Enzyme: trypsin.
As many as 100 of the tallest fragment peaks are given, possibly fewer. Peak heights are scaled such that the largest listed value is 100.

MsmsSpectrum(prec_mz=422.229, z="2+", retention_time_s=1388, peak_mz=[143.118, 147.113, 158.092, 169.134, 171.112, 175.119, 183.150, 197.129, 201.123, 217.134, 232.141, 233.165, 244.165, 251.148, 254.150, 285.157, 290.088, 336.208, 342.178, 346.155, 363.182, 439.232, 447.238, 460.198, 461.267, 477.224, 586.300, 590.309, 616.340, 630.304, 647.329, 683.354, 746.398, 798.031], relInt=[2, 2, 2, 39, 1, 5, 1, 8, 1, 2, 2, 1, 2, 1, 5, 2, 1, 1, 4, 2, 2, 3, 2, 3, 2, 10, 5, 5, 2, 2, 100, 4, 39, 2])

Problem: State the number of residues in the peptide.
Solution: Residue count: 8.

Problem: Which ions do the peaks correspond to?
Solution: {"175.119": "y1 +R", "232.141": "y2 +G", "363.182": "y3 +M", "477.224": "y4 +N", "590.309": "y5 +I", "647.329": "y6 +G", "746.398": "y7 +V", "197.129": "b2 +PV", "254.150": "b3 +G", "158.092": "y1-NH3", "346.155": "y3-NH3", "460.198": "y4-NH3", "630.304": "y6-NH3", "169.134": "a2", "143.118": "int. GI-CO", "171.112": "int. GI", "285.157": "int. GIN"}

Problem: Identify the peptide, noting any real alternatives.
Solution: PVGINMGR
Est. probability: 0.99